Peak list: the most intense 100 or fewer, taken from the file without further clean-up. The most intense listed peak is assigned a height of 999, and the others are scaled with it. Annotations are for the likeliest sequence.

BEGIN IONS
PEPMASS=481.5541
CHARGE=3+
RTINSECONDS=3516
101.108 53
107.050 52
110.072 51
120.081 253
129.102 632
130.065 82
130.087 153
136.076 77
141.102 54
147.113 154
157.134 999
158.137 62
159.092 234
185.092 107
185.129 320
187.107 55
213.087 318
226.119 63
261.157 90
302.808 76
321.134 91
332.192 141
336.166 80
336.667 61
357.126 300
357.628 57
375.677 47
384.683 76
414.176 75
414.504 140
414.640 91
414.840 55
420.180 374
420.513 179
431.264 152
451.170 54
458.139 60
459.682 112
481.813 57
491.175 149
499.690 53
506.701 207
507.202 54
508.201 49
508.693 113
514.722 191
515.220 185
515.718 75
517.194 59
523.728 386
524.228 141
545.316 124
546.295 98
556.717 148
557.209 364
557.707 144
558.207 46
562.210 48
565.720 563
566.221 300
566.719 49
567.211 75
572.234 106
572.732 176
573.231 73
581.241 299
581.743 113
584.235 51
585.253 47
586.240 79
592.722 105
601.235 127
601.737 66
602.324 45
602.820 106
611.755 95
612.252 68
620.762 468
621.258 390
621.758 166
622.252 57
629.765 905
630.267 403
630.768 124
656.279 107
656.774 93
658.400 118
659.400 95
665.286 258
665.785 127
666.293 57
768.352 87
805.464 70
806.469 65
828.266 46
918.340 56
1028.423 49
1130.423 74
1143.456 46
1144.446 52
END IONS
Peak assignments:
m/z 157.134: a2
m/z 629.765: y11(2+)
m/z 129.102: y1-18
m/z 620.762: y11-18(2+)
m/z 630.267: y11(2+) isotope
m/z 621.258: y11-18(2+) isotope
m/z 523.728: y9(2+)
m/z 420.180: y11(3+)
m/z 185.129: b2
m/z 213.087: int PD
m/z 581.241: y10(2+)
m/z 665.286: y12(2+)
m/z 514.722: y9-18(2+)
m/z 515.220: y9-18(2+) isotope
m/z 420.513: y11(3+) isotope
m/z 572.732: y10-17(2+)
m/z 621.758: y11-18(2+) 2nd isotope
m/z 147.113: y1
m/z 130.087: y1-17
m/z 431.264: y4
m/z 491.175: int PDYD
m/z 332.192: y3
m/z 524.228: y9(2+) isotope
m/z 665.785: y12(2+) isotope
m/z 630.768: y11(2+) 2nd isotope
m/z 581.743: y10(2+) isotope
m/z 656.279: y12-18(2+)
m/z 185.092: int PD-28
m/z 572.234: y10-18(2+)
m/z 261.157: y2
m/z 768.352: y7
m/z 136.076: imm(Y)
m/z 384.683: y7(2+)
m/z 567.211: y5-17
m/z 515.718: y9-18(2+) 2nd isotope
m/z 573.231: y10-17(2+) isotope
m/z 158.137: a2 isotope
m/z 666.293: y12(2+) 2nd isotope
m/z 101.108: imm(K)
m/z 1144.446: y10-17
m/z 584.235: y5
m/z 562.210: int PDYDA
m/z 375.677: y7-18(2+)
m/z 1143.456: y10-18
Call: LAPDYDALDVANK + a calcium ion in place of two protons (+37.947 Da) (site open) (90%)
Protein match: Large ribosomal subunit protein uL23 (Rpl23a, P62751)

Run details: The specimen is from Mus musculus. The peptides come from proteins digested with trypsin. Run on Q Exactive HF-X, fragmented with HCD.